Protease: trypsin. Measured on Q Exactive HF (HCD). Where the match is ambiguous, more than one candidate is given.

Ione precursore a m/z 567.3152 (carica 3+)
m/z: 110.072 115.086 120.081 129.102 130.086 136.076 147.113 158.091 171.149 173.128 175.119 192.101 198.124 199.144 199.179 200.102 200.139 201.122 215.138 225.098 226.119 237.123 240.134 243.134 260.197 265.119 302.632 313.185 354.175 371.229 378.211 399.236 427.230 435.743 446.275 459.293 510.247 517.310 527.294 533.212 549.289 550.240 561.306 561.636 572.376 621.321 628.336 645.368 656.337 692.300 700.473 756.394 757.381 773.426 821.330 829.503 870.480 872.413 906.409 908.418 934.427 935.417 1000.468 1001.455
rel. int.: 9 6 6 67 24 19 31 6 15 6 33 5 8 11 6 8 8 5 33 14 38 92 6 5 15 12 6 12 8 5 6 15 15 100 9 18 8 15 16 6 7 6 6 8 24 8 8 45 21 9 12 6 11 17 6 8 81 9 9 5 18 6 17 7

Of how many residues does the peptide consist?
The peptide is 14 residues long.

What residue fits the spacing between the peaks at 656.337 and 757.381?
The residue mass of threonine (T) is 101.048, which matches the gap of 101.044.

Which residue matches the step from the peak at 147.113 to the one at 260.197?
A residue mass of 113.084, that of leucine or isoleucine (L/I), matches the observed gap of 113.084.

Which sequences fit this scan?
  RLEQETNEKIAQLK (confident, 99%)

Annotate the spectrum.
129.102 [y1-H2O] | 147.113 [y1] | 572.376 [y5] | 130.086 [y1-NH3] | 656.337 [b5] | 459.293 [y4] | 1000.468 [b8] | 527.294 [b4] | 260.197 [y2] | 399.236 [b3] | 700.473 [y6] | 313.185 [IAQ internal] | 757.381 [b6] | 561.636 [precursor-NH3^3] | 371.229 [y3-NH3]

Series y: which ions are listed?
y1, y2, y4, y5 and y6.

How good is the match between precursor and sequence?
The m/z should be 567.3161 in theory, so the error is -1.6 ppm.